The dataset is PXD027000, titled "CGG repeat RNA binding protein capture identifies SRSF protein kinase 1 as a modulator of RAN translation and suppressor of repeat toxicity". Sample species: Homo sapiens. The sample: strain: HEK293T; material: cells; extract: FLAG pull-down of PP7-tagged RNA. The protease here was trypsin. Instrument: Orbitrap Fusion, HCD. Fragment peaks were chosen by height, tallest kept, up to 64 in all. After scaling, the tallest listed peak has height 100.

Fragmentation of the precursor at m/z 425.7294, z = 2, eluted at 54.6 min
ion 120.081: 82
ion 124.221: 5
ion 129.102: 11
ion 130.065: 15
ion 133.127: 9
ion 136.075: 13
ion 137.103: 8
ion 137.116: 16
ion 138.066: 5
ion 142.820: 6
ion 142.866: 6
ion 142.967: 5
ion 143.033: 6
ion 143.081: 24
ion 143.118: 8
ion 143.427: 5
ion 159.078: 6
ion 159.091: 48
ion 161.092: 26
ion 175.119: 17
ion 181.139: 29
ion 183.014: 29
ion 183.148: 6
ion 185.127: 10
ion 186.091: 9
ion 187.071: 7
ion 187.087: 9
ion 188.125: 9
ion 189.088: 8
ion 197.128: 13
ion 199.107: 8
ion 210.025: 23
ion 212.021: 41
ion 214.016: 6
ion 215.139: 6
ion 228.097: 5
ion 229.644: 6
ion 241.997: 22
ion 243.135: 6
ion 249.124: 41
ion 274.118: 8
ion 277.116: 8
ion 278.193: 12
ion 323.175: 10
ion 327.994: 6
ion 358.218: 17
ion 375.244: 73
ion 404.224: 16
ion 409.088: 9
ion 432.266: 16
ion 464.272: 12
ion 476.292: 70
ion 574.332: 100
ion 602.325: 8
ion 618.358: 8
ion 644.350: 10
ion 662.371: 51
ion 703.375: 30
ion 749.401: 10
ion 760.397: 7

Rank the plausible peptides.
TSWTPPR[Label:13C(6)], 0.99

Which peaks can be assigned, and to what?
181.139,y1
278.193,y2
375.244,y3
476.292,y4
662.371,y5
749.401,y6
189.088,b2
358.218,y3-NH3
229.644,y4-H2O++
323.175,y5-NH3++
161.092,a2
159.091,imm. W

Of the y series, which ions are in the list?
y1, y2, y3, y4, y5 and y6.

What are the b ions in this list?
b2.

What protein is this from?
Probable ATP-dependent RNA helicase DDX41 (DDX41, Q9UJV9), residues 144 to 150.